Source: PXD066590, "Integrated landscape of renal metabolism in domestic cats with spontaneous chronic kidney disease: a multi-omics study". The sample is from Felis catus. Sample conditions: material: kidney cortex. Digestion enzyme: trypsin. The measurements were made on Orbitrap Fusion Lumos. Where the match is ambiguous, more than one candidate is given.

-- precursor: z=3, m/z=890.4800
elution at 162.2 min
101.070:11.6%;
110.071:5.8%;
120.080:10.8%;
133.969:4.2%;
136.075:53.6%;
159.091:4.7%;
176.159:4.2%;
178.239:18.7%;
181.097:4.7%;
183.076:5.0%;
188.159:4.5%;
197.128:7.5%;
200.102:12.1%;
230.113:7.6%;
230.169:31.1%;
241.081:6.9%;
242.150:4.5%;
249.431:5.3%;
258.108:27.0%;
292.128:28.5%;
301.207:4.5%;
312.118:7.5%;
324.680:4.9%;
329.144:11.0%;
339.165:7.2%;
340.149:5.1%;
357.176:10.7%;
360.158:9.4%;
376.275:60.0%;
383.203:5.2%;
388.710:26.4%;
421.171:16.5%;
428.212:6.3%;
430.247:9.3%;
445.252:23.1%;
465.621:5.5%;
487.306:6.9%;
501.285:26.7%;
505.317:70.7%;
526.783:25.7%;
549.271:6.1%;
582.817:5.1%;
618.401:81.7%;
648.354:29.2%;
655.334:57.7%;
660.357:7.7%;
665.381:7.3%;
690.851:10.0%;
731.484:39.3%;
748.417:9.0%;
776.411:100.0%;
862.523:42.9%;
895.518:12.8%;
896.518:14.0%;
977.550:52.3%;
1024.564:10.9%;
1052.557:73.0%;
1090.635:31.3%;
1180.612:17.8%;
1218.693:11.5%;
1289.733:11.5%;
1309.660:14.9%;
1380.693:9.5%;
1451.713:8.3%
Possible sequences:
1) (tmt)-AEAFQLYQEAAQLDMLLEK(tmt) (99%)
Molecular formula: C115[13C]8H195N25[15N]2O36S; Monoisotopic mass: 2668.4188 Da; Matched intensity: 75%; Source protein: Flotillin (FLOT1, A0ABI8A189); Location: 342-360; Organism: Felis catus; Observed mass: 2668.418 Da; Order taken from the database: L6-Y7
Interpreted peaks:
101.070 → imm. Q
120.080 → imm. F
136.075 → imm. Y
200.102 → AQ internal
230.113 → QE-CO internal
230.169 → intact tag
242.150 → QL internal
258.108 → QE internal
292.128 → YQ internal
301.207 → b1
329.144 → QEA internal
357.176 → QLD internal
360.158 → LDM internal
376.275 → y1
421.171 → YQE internal
428.212 → AQLD internal
430.247 → b2
487.306 → y2-H2O
501.285 → b3
505.317 → y2
618.401 → y3
648.354 → b4
731.484 → y4
748.417 → a5
776.411 → b5
862.523 → y5
977.550 → y6
1024.564 → a7
1052.557 → b7
1090.635 → y7
1180.612 → b8
1218.693 → y8
1289.733 → y9
1309.660 → b9
1380.693 → b10